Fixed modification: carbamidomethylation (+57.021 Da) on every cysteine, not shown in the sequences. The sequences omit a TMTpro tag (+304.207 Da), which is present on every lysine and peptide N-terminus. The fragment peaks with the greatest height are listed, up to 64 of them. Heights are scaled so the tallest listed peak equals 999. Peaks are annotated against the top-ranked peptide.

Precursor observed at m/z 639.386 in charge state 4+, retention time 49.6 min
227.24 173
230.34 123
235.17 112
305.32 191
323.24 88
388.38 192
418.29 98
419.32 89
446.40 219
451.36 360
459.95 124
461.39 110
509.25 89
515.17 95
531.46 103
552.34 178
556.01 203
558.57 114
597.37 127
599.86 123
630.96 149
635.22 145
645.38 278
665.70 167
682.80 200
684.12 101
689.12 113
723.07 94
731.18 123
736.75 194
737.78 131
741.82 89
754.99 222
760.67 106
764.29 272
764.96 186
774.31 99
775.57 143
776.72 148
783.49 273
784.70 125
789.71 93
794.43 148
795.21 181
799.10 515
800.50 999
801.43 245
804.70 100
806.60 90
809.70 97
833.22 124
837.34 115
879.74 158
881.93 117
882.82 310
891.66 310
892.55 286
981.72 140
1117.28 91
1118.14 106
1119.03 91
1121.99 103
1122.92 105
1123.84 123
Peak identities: 451.36 (y1); 552.34 (y2); 665.70 (y3); 794.43 (y4); 891.66 (y5); 515.17 (y6²⁺); 731.18 (y7²⁺); 837.34 (y9²⁺); 597.37 (b2); 783.49 (b3); 882.82 (b4); 981.72 (b5); 764.29 (b7²⁺); 635.22 (precursor-H2O⁴⁺)
Proposed peptides:
- YEWVVIKHPELTK (firm)
Modifications: only the fixed ones
Intensity explained: 25%
Cleavages seen: 11 of 12
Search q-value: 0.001
Protein match: TBC1 domain family member 24 (Tbc1d24, Q3UUG6)
Residues: 442-454
Species: Mus musculus
Observed mass: 2553.515 Da

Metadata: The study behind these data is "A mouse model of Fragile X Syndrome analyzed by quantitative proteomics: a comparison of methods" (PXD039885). Derived from Mus musculus. The protease here was trypsin. Run on Orbitrap Eclipse, fragmented with HCD. Fragment m/z values are accurate only to about 0.5.